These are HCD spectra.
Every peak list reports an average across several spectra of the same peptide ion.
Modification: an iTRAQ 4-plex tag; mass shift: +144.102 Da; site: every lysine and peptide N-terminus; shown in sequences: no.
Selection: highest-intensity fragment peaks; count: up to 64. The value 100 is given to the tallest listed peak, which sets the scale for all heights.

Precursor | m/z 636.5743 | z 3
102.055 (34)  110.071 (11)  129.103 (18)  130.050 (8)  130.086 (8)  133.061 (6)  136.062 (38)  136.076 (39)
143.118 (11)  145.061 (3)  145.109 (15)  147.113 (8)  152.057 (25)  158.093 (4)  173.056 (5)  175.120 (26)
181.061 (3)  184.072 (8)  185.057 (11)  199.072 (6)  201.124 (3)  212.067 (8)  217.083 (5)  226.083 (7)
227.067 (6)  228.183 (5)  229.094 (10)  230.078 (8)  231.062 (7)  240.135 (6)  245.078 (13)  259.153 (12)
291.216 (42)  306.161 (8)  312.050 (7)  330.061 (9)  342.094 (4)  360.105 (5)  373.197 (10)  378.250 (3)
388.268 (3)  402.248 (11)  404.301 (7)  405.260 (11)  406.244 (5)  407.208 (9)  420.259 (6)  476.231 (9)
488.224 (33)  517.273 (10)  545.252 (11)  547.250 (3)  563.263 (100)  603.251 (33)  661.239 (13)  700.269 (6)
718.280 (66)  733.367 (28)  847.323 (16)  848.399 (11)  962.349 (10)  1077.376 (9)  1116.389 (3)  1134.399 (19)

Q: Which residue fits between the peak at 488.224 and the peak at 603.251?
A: Peak-to-peak difference 115.027; matches aspartate (D), residue mass 115.027.

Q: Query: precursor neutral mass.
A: By the relation M = (m/z − 1.00728) × 3, M is 1906.701 Da.

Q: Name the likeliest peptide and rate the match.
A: NNDDDEDDGISS(ph)TMR
Certainty: probable
Alternative assignments: NNDDDEDDGIS(ph)STMR - unlikely; NNDDDEDDGISST(ph)MR - unlikely
Localization is not certain.

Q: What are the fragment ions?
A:
ion	m/z
imm(E)	102.06
internal DG-CO	145.06
tag ion	145.11
y1-NH3	158.09
internal DG	173.06
y1	175.12
internal IS	201.12
internal DE-CO	217.08
internal DE-H2O	227.07
internal ND	230.08
internal DD	231.06
internal DE	245.08
b1	259.15
y2	306.16
internal DDE-H2O	342.09
internal DDE	360.11
b2	373.20
y3	407.21
y4-H3PO4	476.23
b3	488.22
y5-H3PO4	563.26
b4	603.25
y5	661.24
b5-H2O	700.27
b5	718.28
y7-H3PO4	733.37
b6	847.32
y8-H3PO4	848.40
b7	962.35
b8	1077.38
b9-H2O	1116.39
b9	1134.40